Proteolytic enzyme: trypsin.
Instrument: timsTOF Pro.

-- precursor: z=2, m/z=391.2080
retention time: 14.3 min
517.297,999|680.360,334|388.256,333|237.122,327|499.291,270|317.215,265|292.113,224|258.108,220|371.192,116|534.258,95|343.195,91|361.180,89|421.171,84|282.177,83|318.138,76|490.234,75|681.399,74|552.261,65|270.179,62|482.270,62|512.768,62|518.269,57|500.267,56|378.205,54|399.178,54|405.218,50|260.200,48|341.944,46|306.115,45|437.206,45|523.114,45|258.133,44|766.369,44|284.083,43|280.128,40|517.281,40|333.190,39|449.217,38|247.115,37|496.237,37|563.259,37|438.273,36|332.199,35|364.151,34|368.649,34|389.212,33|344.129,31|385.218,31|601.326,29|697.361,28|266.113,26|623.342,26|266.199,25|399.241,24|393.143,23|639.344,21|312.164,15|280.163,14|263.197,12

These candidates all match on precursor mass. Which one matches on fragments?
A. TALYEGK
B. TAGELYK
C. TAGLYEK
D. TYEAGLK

The answer is D.

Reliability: very high, 98%
Annotated peaks:
  237.122 a2
  258.108 internal EAG
  260.200 y2
  317.215 y3
  364.151 internal YEA
  371.192 internal EAGL
  388.256 y4
  421.171 internal YEAG
  499.291 y5-H2O
  500.267 y5-NH3
  517.297 y5
  680.360 y6